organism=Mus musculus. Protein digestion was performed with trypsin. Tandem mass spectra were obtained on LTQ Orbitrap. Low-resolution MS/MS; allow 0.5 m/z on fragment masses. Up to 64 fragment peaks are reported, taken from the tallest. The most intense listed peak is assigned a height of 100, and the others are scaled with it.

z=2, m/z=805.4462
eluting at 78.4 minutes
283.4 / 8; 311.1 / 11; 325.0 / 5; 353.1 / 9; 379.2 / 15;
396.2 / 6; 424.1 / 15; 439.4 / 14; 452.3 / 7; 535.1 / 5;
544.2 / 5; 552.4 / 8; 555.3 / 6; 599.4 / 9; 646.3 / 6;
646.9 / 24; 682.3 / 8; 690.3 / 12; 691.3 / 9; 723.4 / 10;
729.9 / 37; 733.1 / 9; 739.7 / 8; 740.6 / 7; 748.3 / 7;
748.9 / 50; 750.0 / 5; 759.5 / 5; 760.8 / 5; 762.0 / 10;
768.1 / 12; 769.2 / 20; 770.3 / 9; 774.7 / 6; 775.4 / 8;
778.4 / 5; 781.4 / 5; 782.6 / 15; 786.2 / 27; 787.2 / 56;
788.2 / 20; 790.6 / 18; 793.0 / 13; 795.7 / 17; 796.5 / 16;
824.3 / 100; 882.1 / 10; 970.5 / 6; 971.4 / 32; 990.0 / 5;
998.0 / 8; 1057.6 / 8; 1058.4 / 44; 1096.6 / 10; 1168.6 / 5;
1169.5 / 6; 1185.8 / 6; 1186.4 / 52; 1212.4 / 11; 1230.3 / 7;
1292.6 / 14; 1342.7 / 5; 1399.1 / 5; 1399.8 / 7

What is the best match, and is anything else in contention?
LPGGVQSFPQFSALR[Label:13C(6)], confident, 99%

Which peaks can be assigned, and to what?
- 824.3: y7
- 1186.4: y10
- 748.9: y14²⁺
- 1058.4: y9
- 971.4: y8
- 786.2: b8
- 769.2: b8-NH3
- 424.1: b5
- 768.1: b8-H2O
- 770.3: b8-NH3+i
- 739.7: y14-H2O²⁺
- 452.3: y4
- 1169.5: y10-NH3
- 396.2: a5
- 1342.7: y12
- 325.0: b4
- 535.1: b6-NH3

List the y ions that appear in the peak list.
y4, y7, y8, y9, y10, y12 and y14.

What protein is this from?
E3 ubiquitin-protein ligase HUWE1 (Huwe1, Q7TMY8), residues 1226 to 1240.